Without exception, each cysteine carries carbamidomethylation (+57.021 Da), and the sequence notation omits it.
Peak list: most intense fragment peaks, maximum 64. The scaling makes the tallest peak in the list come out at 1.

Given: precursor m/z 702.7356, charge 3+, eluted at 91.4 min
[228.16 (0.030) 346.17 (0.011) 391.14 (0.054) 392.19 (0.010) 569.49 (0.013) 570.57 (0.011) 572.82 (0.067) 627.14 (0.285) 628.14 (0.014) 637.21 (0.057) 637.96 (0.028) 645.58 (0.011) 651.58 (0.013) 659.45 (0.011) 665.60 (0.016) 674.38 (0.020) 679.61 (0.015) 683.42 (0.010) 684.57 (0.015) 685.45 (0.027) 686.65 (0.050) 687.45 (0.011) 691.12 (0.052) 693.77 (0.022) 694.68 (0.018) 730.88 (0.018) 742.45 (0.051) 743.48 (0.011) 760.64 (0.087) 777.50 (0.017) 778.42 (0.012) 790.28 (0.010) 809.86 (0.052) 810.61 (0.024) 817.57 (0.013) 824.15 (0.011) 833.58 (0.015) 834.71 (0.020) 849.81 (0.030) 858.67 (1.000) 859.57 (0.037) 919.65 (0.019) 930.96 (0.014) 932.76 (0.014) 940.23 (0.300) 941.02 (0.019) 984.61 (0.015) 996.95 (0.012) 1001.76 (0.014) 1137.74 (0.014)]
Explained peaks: 685.45 = y7 | 742.45 = y8 +G | 637.21 = y13^2 | 760.64 = y15^2 +FV | 809.86 = y16^2 +V | 858.67 = y17^2 +P | 572.82 = y17^3 | 940.23 = y18^2 +Y | 228.16 = b2 +LN | 391.14 = b3 +Y | 392.19 = b3 M+1 | 743.48 = y8 M+1
Candidate: LNYPVFVK(+8.01)PANLGSSVGISK(+8.01), probability 99%
Modifications: a heavy SILAC label on K8 and a heavy SILAC label on K20 | Chemical formula: C85[13C]12H156N20[15N]4O27 | Share of listed intensity explained: 65% | From protein: D-alanine--D-alanine ligase (ddl, A6QIS7) | Residues: 170-189

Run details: The sample originates from Staphylococcus aureus subsp. aureus str. Newman. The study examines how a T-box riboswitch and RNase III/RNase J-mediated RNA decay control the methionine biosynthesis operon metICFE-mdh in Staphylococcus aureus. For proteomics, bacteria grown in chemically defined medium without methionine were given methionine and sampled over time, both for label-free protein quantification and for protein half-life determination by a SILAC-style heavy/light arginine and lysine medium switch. The digesting enzyme was trypsin. Fragmentation technique: CID. MS2 resolution: low (0.5 m/z tolerance).